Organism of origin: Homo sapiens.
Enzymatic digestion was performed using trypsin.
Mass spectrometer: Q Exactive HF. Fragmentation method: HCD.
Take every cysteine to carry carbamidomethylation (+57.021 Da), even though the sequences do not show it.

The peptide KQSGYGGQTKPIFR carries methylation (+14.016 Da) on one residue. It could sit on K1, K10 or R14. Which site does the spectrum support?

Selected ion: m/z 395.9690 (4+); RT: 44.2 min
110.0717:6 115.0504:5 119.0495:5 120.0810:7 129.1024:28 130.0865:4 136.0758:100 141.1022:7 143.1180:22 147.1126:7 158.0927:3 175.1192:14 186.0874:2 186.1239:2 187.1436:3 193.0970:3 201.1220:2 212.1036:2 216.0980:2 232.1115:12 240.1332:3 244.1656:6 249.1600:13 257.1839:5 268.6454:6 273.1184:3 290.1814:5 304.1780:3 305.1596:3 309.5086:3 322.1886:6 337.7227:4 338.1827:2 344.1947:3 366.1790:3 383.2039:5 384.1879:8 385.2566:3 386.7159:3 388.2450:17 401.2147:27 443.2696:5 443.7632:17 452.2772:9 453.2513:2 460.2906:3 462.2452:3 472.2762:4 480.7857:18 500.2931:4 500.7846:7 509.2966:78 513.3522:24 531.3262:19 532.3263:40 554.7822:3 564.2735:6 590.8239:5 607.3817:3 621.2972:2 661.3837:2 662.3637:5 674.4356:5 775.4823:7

Modified at K10: KQSGYGGQTK(+14.02)PIFR. Checked against y1 at 175.1192, y2 at 322.1886 and y4 at 532.3263: K10 fits, no fit for R14. There is a fit between b4 at 401.2147, y8^2+ at 480.7857 and y9^2+ at 509.2966 and K10, and none between b4 at 401.2147, y8^2+ at 480.7857 and y9^2+ at 509.2966 and K1.

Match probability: 90%
Peak annotations: 115.0504 internal-GG, 120.0810 b2-H2O^2+, 136.0758 immonium Y, 158.0927 y1-NH3, 175.1192 y1, 186.0874 internal-GQ, 216.0980 internal-QS, 240.1332 b2-NH3, 244.1656 internal-TK(+14.02), 273.1184 internal-QSG, 304.1780 y2-H2O, 305.1596 y2-NH3, 322.1886 y2, 337.7227 y5^2+, 344.1947 b3, 383.2039 b4-H2O, 384.1879 b4-NH3, 388.2450 y6^2+, 401.2147 b4, 443.2696 y7-H2O^2+, 443.7632 y7-NH3^2+, 452.2772 y7^2+, 472.2762 y8-NH3^2+, 480.7857 y8^2+, 500.2931 y9-H2O^2+, 500.7846 y9-NH3^2+, 509.2966 y9^2+, 532.3263 y4, 564.2735 b5, 590.8239 y10^2+, 621.2972 b6, 674.4356 y5, 775.4823 y6